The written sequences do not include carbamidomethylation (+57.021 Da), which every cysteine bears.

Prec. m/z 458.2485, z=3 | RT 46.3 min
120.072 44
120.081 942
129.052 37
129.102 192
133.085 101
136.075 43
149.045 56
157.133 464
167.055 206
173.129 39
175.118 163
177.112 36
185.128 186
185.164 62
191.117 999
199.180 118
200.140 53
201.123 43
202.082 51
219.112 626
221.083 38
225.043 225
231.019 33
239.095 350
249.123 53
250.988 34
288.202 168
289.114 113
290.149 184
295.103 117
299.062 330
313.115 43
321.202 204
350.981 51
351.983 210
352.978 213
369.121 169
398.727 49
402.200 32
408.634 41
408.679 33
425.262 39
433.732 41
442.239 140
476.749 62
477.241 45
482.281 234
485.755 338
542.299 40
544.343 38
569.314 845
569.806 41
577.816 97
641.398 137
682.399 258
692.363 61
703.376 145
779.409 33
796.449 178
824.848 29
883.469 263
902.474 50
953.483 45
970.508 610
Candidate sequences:
* AFAISSNLSGHLR - 99%
Mods: none; Chemical formula: C60H97N19O18; Precursor error: -1.6 ppm; Share of listed intensity explained: 67%; Bonds covered: 11 of 12; Protein: Zinc finger protein 266 (ZNF266, Q14584); Protein positions: 416-428; Order not fixed by the main ion series: A1-F2
Matched peaks: 120.081 immonium F, 157.133 int(AI-28), 173.129 int(IS-28), 175.118 y1, 185.128 int(AI), 191.117 a2, 201.123 int(IS), 202.082 int(SN), 219.112 b2, 288.202 y2, 289.114 int(SSN), 290.149 b3, 398.727 y7^2, 402.200 int(ISSN), 425.262 y3, 433.732 y8-17^2, 442.239 y8^2, 476.749 y9-18^2, 477.241 y9-17^2, 482.281 y4, 485.755 y9^2, 542.299 y10^2, 569.314 y5, 577.816 y11^2, 682.399 y6, 779.409 y7-17, 796.449 y7, 883.469 y8, 953.483 y9-17, 970.508 y9

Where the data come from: Organism of origin: Homo sapiens. Proteolysis: trypsin. Fragmentation method: HCD.